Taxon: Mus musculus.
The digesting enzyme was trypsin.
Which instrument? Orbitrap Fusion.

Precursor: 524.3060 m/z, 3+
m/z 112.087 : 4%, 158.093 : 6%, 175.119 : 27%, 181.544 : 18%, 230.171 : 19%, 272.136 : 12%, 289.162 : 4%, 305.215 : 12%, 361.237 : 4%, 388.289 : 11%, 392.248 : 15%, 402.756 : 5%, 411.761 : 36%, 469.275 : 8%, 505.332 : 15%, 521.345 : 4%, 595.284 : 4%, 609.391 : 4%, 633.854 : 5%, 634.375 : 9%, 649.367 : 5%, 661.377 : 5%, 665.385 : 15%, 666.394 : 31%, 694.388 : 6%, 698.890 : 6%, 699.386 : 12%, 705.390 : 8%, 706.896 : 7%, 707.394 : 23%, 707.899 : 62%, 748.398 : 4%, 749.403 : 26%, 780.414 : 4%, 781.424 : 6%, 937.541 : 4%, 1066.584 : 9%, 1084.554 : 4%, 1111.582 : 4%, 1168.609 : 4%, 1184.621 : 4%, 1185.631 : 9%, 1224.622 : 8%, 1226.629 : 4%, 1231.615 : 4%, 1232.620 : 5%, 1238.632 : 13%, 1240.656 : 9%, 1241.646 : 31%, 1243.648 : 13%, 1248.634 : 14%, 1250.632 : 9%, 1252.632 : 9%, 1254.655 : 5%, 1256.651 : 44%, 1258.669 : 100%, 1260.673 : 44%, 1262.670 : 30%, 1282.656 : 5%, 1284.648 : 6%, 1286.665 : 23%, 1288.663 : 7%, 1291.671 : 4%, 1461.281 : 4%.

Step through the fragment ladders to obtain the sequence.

The precursor's neutral mass is 1569.896 Da, given m/z 524.3060 and charge 3+.

y ions read from the C-terminal end; the starting point is water plus a proton (19.018):
y1 175.119: +156.101 = R
y2 289.162: +114.043 = N
y? 937.541: +648.379 = an unassigned stretch
y? 1066.584: +129.043 = E
Interval from the last y ion to the full peptide (MH+): 504.32 = a gap that may be L/I + S, or T + V, after taking off the terminal +304.21 (this step gives no order)

b ions: N-terminus first, starting mass one proton (1.007):
b1 392.248: +391.241 = S with the terminal +304.21
b2 505.332: +113.084 = L/I
b3 634.375: +129.043 = E
b4 749.403: +115.028 = D

b 749.403 plus y 289.162 differs from the neutral mass plus two protons by 533.35 = a gap that may be K(+304.21) + T (this step gives no order)

That gives [TMTpro]-SLED(533.35 Da)NR; these steps do not settle the rest. L = Leu or Ile.

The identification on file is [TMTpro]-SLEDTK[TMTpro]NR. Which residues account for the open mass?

533.35 Da is TK[TMTpro], whose residues add up to 533.350.
Its calculated mass is 1569.897 Da, and the precursor gives 1569.896.

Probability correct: 0.99
Assigned peaks: {"imm(R-NH3)": 112.087, "y_1-NH3": 158.093, "y_1": 175.119, "y_2-NH3": 272.136, "y_2": 289.162, "whole tag": 305.215, "y_3++": 361.237, "b_1": 392.248, "y_4-H2O++": 402.756, "y_4++": 411.761, "y_5++": 469.275, "b_2": 505.332, "b_3": 634.375, "b_4": 749.403, "y_5": 937.541, "y_6": 1066.584}